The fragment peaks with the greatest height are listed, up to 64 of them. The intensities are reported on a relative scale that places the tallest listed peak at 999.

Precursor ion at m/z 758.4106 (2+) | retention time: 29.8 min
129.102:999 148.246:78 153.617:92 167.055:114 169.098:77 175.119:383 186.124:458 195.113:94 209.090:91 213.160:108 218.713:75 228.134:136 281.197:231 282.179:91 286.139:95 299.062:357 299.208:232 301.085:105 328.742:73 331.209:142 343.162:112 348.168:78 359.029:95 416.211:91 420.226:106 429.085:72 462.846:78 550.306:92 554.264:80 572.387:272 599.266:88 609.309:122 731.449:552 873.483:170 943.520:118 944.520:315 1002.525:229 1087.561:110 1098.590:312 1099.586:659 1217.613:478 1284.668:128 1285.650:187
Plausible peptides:
#1 GKISQEDADKIVGR	confident
PTMs: none | Calculated mass: 1514.8053 Da | Precursor mass error: +0.9 ppm | Matched intensity: 35% | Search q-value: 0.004 | Stretches of unproven order: G1-K2, S4-Q5, D7-D9, K10-I11
Annotation: {"169.098": "b2-NH3", "175.119": "y1", "186.124": "b2", "281.197": "b3-H2O", "282.179": "b3-NH3", "299.208": "b3", "331.209": "y3", "572.387": "y5", "609.309": "y11(2+)", "873.483": "y8", "1002.525": "y9", "1217.613": "y11", "1284.668": "b12"}

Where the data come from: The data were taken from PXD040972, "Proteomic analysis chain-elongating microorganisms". Recorded for this sample: organism: Clostridium kluyveri-dominated enrichment culture; material: cell pellet; medium: mineral medium. The proteins had been digested by trypsin. Acquisition details: instrument Q Exactive, fragmentation HCD.